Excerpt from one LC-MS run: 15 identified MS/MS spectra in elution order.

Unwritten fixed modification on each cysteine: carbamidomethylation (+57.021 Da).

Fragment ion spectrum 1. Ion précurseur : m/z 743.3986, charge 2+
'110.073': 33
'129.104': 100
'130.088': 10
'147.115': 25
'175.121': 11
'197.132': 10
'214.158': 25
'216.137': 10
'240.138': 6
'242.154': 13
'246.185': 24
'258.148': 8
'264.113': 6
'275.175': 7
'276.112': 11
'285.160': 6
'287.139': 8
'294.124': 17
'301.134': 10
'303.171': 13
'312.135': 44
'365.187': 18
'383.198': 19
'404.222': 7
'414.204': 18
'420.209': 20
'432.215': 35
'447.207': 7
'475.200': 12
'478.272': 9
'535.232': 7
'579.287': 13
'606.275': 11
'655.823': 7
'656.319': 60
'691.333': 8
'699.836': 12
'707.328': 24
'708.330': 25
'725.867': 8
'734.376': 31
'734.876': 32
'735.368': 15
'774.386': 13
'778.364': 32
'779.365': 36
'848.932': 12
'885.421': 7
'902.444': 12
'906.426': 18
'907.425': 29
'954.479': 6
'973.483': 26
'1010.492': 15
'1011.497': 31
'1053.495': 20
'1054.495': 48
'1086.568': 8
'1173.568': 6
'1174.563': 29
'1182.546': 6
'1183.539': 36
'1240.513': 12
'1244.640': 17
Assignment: QLGTLAQNQQEQK - secure
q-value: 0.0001
Protein's organism: Carnobacterium divergens
Observed mass: 1484.783 Da
Fragment annotation: 147.115: y1 +K, 275.175: y2 +Q, 404.222: y3 +E, 774.386: y6 +NQQ, 902.444: y7 +Q, 973.483: y8 +A, 1086.568: y9 +L, 1244.640: y11 +GT, 242.154: b2 +QL, 129.104: y1-H2O, 130.088: y1-NH3, 258.148: y2-NH3, 885.421: y7-NH3, 383.198: b4-NH3, 214.158: a2, 734.876: precursor-NH3++
Likely also present: SSKEFQATADNMR (2+, m/z 742.85): 175.121: y1, 303.171: b3, 420.209: y3, 432.215: b4, 579.287: b5, 606.275: y5, 707.328: y6, 778.364: y7, 906.426: y8, 1053.495: y9

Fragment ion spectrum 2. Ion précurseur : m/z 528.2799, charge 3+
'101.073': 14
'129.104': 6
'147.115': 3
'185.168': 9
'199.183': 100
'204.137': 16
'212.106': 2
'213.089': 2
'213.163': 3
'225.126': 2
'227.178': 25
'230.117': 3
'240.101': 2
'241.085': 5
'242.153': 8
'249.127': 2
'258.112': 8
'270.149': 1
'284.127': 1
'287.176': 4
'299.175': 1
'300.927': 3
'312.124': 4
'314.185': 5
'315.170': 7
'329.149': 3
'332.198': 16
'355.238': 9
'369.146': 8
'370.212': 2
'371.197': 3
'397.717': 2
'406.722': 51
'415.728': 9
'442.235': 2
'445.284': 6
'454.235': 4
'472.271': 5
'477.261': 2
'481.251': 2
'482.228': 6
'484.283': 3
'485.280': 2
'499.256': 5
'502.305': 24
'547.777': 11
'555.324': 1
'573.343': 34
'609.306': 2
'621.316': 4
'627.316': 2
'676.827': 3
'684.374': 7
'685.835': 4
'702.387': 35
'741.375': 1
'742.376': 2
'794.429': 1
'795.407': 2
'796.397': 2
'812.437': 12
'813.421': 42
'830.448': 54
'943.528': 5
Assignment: VIEFPNAAKDEHGR - probable
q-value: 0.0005
Observed mass: 1581.818 Da
Fragment annotation: 741.375: y6, 499.256: y9++ +NAA, 547.777: y10++ +P, 621.316: y11++ +F, 685.835: y12++ +E, 742.376: y13++ +I, 213.163: b2 +VI, 676.827: y12-H2O++, 477.261: b9-NH3++, 185.168: a2
Likely also present: LIQEAGLQGK (2+, m/z 528.81): 147.115: y1, 204.137: y2, 227.178: b2, 332.198: y3, 355.238: b3, 445.284: y4, 484.283: b4, 502.305: y5, 555.324: b5, 573.343: y6, 702.387: y7, 830.448: y8, 943.528: y9

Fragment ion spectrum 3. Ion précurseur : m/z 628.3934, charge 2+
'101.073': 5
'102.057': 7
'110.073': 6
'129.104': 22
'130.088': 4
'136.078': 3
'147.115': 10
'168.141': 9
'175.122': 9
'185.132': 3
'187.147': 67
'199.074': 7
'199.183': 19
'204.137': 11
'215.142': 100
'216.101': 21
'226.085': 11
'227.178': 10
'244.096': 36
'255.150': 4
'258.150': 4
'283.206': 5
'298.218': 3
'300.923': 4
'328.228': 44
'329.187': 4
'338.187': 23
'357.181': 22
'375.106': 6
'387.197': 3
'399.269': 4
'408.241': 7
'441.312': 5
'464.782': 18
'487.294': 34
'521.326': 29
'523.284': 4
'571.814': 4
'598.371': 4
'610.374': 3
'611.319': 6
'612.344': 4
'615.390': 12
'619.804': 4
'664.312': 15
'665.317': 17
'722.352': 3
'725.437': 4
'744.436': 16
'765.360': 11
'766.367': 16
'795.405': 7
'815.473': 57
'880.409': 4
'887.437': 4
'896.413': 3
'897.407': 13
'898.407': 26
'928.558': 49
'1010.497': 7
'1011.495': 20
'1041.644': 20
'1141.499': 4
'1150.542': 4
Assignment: TLIIAEKPSVGK - secure
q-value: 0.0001
Observed mass: 1254.772 Da
Fragment annotation: 147.115: y1 +K, 204.137: y2 +G, 487.294: y5 +PSV, 615.390: y6 +K, 744.436: y7 +E, 815.473: y8 +A, 408.241: y8++, 928.558: y9 +I, 464.782: y9++, 1041.644: y10 +I, 521.326: y10++, 215.142: b2 +TL, 328.228: b3 +I, 441.312: b4 +I, 129.104: y1-H2O, 130.088: y1-NH3, 187.147: a2, 185.132: internal IA, 199.183: internal LI-CO, 227.178: internal LI, 258.150: internal EK, 298.218: internal IIA, 329.187: internal AEK, 102.057: immonium E

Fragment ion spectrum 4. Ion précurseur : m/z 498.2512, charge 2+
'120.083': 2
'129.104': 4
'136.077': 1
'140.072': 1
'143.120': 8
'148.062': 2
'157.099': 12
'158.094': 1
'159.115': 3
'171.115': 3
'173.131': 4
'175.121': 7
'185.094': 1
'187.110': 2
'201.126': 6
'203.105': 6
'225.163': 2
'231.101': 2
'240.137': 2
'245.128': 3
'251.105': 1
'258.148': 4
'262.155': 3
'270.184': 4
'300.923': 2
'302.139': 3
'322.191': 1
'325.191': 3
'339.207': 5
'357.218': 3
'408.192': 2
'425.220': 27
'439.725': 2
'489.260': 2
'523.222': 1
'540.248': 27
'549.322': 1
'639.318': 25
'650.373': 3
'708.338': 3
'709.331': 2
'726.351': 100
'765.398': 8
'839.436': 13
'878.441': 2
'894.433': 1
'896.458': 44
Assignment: TEDTNLFR - probable
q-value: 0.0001
Observed mass: 994.488 Da
Fragment annotation: 175.121: y1 +R, 322.191: y2 +F, 549.322: y4 +NL, 650.373: y5 +T, 765.398: y6 +D, 231.101: b2 +TE, 158.094: y1-NH3, 203.105: a2, 120.083: immonium F
Likely also present: VGISVDYSR (2+, m/z 498.27): 157.099: b2, 262.155: y2, 270.184: b3, 357.218: b4, 425.220: y3, 540.248: y4, 639.318: y5, 726.351: y6, 839.436: y7, 896.458: y8

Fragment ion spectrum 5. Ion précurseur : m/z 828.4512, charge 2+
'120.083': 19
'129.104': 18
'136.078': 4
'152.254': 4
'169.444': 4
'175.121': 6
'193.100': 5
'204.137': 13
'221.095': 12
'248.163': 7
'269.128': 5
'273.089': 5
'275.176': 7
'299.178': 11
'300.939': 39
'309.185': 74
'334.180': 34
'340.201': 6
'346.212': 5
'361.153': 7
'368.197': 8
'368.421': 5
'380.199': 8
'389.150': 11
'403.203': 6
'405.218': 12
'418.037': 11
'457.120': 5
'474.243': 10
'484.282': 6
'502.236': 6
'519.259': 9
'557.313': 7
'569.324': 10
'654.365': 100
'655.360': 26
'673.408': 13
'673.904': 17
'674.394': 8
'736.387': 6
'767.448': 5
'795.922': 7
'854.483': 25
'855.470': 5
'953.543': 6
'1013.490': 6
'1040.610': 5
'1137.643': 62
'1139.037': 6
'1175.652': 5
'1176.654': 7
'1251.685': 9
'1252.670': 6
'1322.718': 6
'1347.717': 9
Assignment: GYIANPSVSLPPNAAGK - secure
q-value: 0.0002
Protein's organism: Carnobacterium divergens
Observed mass: 1654.888 Da
Fragment annotation: 204.137: y2 +GK, 275.176: y3 +A, 346.212: y4 +A, 557.313: y6 +PN, 654.365: y7 +P, 767.448: y8 +L, 854.483: y9 +S, 953.543: y10 +V, 1137.643: y12 +PS, 569.324: y12++, 1251.685: y13 +N, 1322.718: y14 +A, 221.095: b2 +GY, 334.180: b3 +I, 405.218: b4 +A, 519.259: b5 +N, 129.104: y1-H2O, 502.236: b5-NH3, 193.100: a2, 380.199: internal PPNA, 484.282: internal PSVSL, 136.078: immonium Y

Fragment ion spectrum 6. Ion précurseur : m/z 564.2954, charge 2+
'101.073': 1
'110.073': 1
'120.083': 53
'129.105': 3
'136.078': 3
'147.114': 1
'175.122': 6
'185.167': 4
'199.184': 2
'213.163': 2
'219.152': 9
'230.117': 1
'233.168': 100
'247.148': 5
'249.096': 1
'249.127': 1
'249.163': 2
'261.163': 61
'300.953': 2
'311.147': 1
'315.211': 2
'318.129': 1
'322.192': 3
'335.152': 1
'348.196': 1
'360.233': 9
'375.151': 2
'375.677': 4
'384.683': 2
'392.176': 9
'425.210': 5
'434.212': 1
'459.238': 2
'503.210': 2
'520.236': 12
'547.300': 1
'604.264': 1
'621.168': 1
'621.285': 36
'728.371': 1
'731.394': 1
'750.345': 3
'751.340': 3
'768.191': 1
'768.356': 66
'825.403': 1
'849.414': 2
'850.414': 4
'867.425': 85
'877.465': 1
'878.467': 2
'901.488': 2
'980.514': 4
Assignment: FIVFTQGCR - secure
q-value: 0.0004
Observed mass: 1126.576 Da
Fragment annotation: 175.122: y1 +R, 335.152: y2 +C, 392.176: y3 +G, 520.236: y4 +Q, 621.285: y5 +T, 311.147: y5++, 768.356: y6 +F, 384.683: y6++, 867.425: y7 +V, 434.212: y7++, 980.514: y8 +I, 261.163: b2 +FI, 360.233: b3 +V, 318.129: y2-NH3, 375.151: y3-NH3, 503.210: y4-NH3, 604.264: y5-NH3, 750.345: y6-H2O, 375.677: y6-H2O++, 849.414: y7-H2O, 425.210: y7-H2O++, 233.168: a2, 185.167: internal IV-CO, 213.163: internal IV, 219.152: internal VF-CO, 230.117: internal TQ, 247.148: internal VF, 249.127: internal FT, 348.196: internal VFT, 101.073: immonium Q, 120.083: immonium F

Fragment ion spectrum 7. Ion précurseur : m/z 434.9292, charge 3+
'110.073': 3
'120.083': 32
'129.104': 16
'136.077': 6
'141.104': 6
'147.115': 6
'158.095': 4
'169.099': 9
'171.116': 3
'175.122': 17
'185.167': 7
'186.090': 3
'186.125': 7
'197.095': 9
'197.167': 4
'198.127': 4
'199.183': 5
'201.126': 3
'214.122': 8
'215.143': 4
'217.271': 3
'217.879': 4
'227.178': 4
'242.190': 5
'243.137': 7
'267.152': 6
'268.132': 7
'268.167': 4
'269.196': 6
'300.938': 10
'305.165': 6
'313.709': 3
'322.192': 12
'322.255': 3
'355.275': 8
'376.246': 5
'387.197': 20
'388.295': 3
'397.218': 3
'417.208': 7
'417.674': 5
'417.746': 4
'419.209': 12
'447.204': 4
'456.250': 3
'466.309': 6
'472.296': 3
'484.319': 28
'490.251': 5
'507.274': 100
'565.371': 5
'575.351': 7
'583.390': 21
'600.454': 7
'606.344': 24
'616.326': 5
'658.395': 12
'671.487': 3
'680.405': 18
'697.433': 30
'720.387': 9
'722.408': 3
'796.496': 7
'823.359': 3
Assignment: KLLEVNVANFR - secure
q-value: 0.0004
Protein's organism: Carnobacterium divergens
Observed mass: 1301.766 Da
Fragment annotation: 175.122: y1 +R, 322.192: y2 +F, 507.274: y4 +AN, 606.344: y5 +V, 720.387: y6 +N, 242.190: b2 +KL, 355.275: b3 +L, 484.319: b4 +E, 583.390: b5 +V, 697.433: b6 +N, 796.496: b7 +V, 158.095: y1-NH3, 305.165: y2-NH3, 419.209: y3-NH3, 490.251: y4-NH3, 466.309: b4-H2O, 680.405: b6-NH3, 171.116: internal VA, 186.090: internal AN, 186.125: internal VN-CO, 199.183: internal LL-CO, 214.122: internal VN, 215.143: internal LE-CO, 227.178: internal LL, 243.137: internal LE, 456.250: internal LEVN, 120.083: immonium F

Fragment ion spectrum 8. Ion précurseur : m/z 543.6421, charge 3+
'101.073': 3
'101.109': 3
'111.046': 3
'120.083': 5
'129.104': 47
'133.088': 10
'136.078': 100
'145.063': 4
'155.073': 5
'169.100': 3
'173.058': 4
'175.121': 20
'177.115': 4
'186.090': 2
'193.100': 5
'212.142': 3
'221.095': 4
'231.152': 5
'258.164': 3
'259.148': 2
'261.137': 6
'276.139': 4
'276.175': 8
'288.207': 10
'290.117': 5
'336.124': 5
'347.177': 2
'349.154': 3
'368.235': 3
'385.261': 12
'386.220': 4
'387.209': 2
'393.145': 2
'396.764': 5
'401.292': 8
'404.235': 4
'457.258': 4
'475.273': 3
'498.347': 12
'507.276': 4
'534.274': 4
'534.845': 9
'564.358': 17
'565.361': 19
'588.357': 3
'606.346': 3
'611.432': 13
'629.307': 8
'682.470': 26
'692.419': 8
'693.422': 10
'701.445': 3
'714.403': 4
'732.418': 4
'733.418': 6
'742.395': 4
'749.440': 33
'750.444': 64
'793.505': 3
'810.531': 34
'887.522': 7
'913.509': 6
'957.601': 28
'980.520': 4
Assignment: RAGTENIPAIVGFQR - probable
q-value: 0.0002
Observed mass: 1627.904 Da
Fragment annotation: 175.121: y1 +R, 507.276: y4 +GFQ, 606.346: y5 +V, 887.522: y8 +PAI, 386.220: b4, 629.307: b6 +EN, 742.395: b7 +I, 714.403: a7, 101.073: immonium Q, 120.083: immonium F
Likely also present: KFQAILPLR (2+, m/z 543.35): 276.175: b2, 288.207: y2, 385.261: y3, 404.235: b3, 475.273: b4, 498.347: y4, 588.357: b5, 611.432: y5, 682.470: y6, 701.445: b6, 810.531: y7, 957.601: y8

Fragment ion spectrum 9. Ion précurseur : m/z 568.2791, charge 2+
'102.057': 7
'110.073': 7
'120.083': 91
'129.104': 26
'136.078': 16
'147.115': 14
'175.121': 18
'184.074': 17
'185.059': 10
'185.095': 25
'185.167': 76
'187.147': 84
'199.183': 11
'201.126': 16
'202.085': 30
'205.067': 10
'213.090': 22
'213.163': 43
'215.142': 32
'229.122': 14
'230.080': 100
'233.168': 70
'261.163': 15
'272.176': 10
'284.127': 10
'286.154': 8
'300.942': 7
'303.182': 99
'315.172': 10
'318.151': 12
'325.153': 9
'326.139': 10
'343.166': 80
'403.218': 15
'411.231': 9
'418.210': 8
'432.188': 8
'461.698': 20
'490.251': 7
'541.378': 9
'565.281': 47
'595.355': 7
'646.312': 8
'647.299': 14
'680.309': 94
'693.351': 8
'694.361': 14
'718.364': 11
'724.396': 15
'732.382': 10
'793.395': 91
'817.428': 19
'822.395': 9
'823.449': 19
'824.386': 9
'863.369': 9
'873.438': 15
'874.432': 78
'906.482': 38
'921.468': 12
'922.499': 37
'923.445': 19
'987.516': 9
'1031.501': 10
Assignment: NDLLDFDQR - secure
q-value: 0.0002
Protein's organism: Carnobacterium divergens
Observed mass: 1134.544 Da
Fragment annotation: 175.121: y1 +R, 303.182: y2 +Q, 418.210: y3 +D, 565.281: y4 +F, 680.309: y5 +D, 793.395: y6 +L, 906.482: y7 +L, 230.080: b2 +ND, 343.166: b3 +L, 286.154: y2-NH3, 325.153: b3-H2O, 326.139: b3-NH3, 202.085: a2, 315.172: a3, 201.126: internal DL-CO, 229.122: internal DL, 120.083: immonium F

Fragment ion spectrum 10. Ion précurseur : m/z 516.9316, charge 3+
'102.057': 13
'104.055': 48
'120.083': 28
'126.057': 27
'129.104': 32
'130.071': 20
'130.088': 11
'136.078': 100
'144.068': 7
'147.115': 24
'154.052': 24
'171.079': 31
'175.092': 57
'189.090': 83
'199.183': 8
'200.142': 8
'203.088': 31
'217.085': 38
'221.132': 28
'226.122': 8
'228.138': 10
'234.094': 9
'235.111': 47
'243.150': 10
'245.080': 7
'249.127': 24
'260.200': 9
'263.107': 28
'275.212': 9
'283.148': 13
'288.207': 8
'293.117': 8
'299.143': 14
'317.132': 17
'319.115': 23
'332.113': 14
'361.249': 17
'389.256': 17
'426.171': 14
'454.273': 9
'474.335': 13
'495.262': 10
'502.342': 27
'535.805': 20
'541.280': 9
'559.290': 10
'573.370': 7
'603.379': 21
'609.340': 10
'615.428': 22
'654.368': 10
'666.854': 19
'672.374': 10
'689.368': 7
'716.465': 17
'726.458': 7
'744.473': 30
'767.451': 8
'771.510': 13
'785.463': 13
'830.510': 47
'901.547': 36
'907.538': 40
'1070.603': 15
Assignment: SEDFYYEILNKK - secure
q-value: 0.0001
Protein's organism: Carnobacterium divergens
Observed mass: 1547.773 Da
Fragment annotation: 147.115: y1 +K, 275.212: y2 +K, 389.256: y3 +N, 502.342: y4 +L, 615.428: y5 +I, 744.473: y6 +E, 907.538: y7 +Y, 454.273: y7++, 1070.603: y8 +Y, 535.805: y8++, 609.340: y9++ +F, 666.854: y10++ +D, 217.085: b2 +SE, 332.113: b3 +D, 129.104: y1-H2O, 130.088: y1-NH3, 726.458: y6-H2O, 189.090: a2, 426.171: internal DFY, 102.057: immonium E, 120.083: immonium F, 136.078: immonium Y
Likely also present: MANLEITLK (2+, m/z 516.80): 203.088: b2, 260.200: y2, 317.132: b3, 361.249: y3, 474.335: y4, 603.379: y5, 716.465: y6, 830.510: y7, 901.547: y8

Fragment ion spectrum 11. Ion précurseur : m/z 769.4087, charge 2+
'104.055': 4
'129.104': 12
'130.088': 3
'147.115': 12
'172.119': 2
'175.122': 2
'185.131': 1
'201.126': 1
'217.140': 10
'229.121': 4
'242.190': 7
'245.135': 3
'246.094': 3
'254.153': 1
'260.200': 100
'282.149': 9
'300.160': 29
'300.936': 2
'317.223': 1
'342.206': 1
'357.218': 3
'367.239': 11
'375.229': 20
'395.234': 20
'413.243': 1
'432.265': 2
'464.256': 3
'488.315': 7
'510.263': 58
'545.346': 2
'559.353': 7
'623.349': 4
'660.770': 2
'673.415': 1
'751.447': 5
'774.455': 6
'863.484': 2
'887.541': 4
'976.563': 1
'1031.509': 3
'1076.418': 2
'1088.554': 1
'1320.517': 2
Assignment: MNTNTLYHFVGIK - secure
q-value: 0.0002
Protein's organism: Carnobacterium divergens
Observed mass: 1536.803 Da
Fragment annotation: 147.115: y1 +K, 260.200: y2 +I, 317.223: y3 +G, 863.484: y7, 246.094: b2 +MN, 129.104: y1-H2O, 130.088: y1-NH3, 242.190: y2-H2O, 342.206: y6-NH3++, 104.055: immonium M

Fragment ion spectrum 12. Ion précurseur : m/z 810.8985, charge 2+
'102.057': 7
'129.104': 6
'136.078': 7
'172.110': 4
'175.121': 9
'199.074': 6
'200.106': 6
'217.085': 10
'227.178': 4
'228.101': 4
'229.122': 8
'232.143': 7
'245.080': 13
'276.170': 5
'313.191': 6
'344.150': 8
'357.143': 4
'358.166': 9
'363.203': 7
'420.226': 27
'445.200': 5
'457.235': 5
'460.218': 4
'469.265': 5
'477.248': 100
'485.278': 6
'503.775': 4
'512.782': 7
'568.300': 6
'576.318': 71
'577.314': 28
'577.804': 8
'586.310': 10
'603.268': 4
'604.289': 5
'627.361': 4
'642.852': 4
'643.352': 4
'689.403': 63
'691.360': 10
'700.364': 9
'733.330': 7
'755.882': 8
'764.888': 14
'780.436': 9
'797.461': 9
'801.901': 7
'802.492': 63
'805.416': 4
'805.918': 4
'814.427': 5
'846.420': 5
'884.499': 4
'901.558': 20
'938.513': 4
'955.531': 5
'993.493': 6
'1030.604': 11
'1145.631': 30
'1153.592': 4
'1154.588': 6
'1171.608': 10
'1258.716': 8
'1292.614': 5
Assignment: QSIGNQFIEWADGR - probable
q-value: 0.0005
Protein's organism: Carnobacterium divergens
Observed mass: 1619.782 Da
Fragment annotation: 175.121: y1 +R, 232.143: y2 +G, 604.289: y5 +WAD, 733.330: y6 +E, 846.420: y7 +I, 993.493: y8 +F, 1292.614: y11 +GNQ, 199.074: b2-NH3, 801.901: precursor-H2O++, 102.057: immonium E
Likely also present: QALKDAGLSASEIDEVILVGGSTR (3+, m/z 810.45): 200.106: b2, 276.170: y2, 313.191: b3, 363.203: y3, 420.226: y4, 477.248: y5, 576.318: y6, 689.403: y7, 797.461: b8, 802.492: y8, 884.499: b9, 901.558: y9, 955.531: b10, 1030.604: y10, 1145.631: y11, 1171.608: b12, 1258.716: y12

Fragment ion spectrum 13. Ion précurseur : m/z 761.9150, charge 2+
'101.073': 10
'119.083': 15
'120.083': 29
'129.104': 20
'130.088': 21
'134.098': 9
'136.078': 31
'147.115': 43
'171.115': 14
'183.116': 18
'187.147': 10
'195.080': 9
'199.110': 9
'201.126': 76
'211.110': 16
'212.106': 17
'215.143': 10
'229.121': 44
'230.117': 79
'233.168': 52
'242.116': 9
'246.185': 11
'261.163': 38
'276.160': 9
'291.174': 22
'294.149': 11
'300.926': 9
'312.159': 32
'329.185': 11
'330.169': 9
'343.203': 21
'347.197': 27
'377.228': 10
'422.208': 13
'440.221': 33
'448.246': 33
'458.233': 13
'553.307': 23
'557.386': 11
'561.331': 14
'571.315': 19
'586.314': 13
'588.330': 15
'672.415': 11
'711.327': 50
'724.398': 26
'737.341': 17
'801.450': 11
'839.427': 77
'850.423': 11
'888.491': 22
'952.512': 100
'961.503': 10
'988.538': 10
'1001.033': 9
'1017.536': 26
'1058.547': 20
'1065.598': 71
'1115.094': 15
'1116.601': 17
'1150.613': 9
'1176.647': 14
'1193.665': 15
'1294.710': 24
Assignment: EVTQLIDYLTAEK - secure
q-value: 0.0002
Observed mass: 1521.815 Da
Fragment annotation: 147.115: y1 +K, 276.160: y2 +E, 347.197: y3 +A, 448.246: y4 +T, 561.331: y5 +L, 724.398: y6 +Y, 839.427: y7 +D, 952.512: y8 +I, 1065.598: y9 +L, 1193.665: y10 +Q, 1294.710: y11 +T, 229.121: b2 +EV, 330.169: b3 +T, 458.233: b4 +Q, 571.315: b5 +L, 129.104: y1-H2O, 130.088: y1-NH3, 329.185: y3-H2O, 588.330: y10-H2O++, 211.110: b2-H2O, 312.159: b3-H2O, 440.221: b4-H2O, 553.307: b5-H2O, 1058.547: b9-NH3, 201.126: a2, 187.147: internal LT-CO, 212.106: internal TQ-H2O, 215.143: internal LT, 230.117: internal TQ, 343.203: internal TQL, 101.073: immonium Q, 136.078: immonium Y

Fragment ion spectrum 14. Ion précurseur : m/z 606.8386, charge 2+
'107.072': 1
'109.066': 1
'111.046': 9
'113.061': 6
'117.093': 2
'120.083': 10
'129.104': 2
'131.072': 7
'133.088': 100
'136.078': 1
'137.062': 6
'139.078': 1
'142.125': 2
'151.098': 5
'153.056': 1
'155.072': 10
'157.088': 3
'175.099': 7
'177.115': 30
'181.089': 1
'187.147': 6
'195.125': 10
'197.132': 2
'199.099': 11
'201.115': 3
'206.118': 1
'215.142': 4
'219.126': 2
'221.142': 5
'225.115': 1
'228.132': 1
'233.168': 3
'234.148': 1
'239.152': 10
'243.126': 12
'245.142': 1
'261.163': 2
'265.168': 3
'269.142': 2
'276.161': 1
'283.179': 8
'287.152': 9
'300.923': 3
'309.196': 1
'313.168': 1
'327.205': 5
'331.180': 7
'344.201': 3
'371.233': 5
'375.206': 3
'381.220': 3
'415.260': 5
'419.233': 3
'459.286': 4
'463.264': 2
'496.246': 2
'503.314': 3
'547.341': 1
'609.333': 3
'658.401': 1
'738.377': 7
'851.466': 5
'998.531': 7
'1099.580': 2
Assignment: LTFLELDFSK - probable
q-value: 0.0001
Protein's organism: Carnobacterium divergens
Observed mass: 1211.663 Da
Fragment annotation: 234.148: y2 +SK, 381.220: y3 +F, 496.246: y4 +D, 609.333: y5 +L, 738.377: y6 +E, 851.466: y7 +L, 998.531: y8 +F, 1099.580: y9 +T, 215.142: b2 +LT, 129.104: y1-H2O, 197.132: b2-H2O, 344.201: b3-H2O, 187.147: a2, 120.083: immonium F

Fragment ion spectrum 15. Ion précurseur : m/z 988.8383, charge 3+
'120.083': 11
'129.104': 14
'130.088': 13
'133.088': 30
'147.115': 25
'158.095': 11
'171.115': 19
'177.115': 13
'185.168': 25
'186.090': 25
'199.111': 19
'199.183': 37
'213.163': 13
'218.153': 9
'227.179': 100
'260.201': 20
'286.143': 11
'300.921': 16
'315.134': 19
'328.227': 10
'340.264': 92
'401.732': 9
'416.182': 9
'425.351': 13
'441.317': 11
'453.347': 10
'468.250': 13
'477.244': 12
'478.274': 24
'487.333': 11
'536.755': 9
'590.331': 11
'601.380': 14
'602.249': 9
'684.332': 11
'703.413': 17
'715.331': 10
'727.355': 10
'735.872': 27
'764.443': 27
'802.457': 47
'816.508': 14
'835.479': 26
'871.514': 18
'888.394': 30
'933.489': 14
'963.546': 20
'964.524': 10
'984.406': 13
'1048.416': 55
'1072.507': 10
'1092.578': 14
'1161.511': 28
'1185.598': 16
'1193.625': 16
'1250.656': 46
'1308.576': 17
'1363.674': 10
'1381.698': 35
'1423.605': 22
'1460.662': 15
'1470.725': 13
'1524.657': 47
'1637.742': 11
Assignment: NAETGEIKNDILDGIMGTEQAYNNILK - secure
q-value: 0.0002
Protein's organism: Carnobacterium divergens
Observed mass: 2963.493 Da
Fragment annotation: 147.115: y1 +K, 260.201: y2 +L, 487.333: y4 +NI, 601.380: y5 +N, 764.443: y6 +Y, 835.479: y7 +A, 963.546: y8 +Q, 1092.578: y9 +E, 1193.625: y10 +T, 1250.656: y11 +G, 1381.698: y12 +M, 186.090: b2 +NA, 315.134: b3 +E, 416.182: b4 +T, 602.249: b6 +GE, 715.331: b7 +I, 1072.507: b10 +KND, 536.755: b10++, 1185.598: b11 +I, 1470.725: b14 +LDG, 735.872: b14++, 129.104: y1-H2O, 130.088: y1-NH3, 1363.674: y12-H2O, 727.355: b14-NH3++, 158.095: a2, 286.143: internal LDG

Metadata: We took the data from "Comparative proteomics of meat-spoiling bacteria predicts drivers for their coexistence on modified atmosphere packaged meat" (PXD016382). Conditions of this sample: material: bacterial cells; medium: meat simulation medium; time: exponential growth phase. Digestion: trypsin. Mass spectrometer: Q Exactive HF-X. Fragmentation method: HCD.